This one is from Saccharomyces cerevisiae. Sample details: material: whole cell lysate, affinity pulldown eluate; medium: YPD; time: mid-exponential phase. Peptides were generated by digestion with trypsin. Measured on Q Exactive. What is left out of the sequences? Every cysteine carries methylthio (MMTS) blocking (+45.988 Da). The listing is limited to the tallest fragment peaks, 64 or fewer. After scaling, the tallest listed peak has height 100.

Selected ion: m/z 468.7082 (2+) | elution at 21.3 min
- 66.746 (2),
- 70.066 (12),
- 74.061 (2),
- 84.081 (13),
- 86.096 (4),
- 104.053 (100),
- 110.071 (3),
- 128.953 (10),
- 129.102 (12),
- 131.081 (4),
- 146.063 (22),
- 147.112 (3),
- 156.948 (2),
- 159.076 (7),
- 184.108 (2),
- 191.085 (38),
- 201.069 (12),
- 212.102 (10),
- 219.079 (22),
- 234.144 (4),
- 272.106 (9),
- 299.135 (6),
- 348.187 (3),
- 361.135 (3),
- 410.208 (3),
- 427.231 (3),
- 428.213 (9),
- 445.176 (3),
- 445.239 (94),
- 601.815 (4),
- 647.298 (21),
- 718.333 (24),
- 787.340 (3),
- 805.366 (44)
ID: MSASDPNSK 0.99
Monoisotopic mass: 935.4018 Da
Intensity explained: 89%
Bond coverage: 7 of 8
From protein: Tyrosine--tRNA ligase, cytoplasmic (TYS1, P36421)
Location: 228-236
Neutral mass: 935.402 Da
What each peak is: 70.066: imm P, 84.081: imm K-NH3, 104.053: imm M, 129.102: y1-H2O+, 131.081: SA-CO internal, 147.112: y1+, 159.076: SA internal, 184.108: PN-CO internal, 191.085: a2+, 201.069: b2-H2O+, 212.102: PN internal, 219.079: b2+, 234.144: y2+, 272.106: b3-H2O+, 299.135: PNS internal, 348.187: y3+, 361.135: SASD internal, 427.231: y4-H2O+, 428.213: y4-NH3+, 445.239: y4+, 647.298: y6+, 718.333: y7+, 805.366: y8+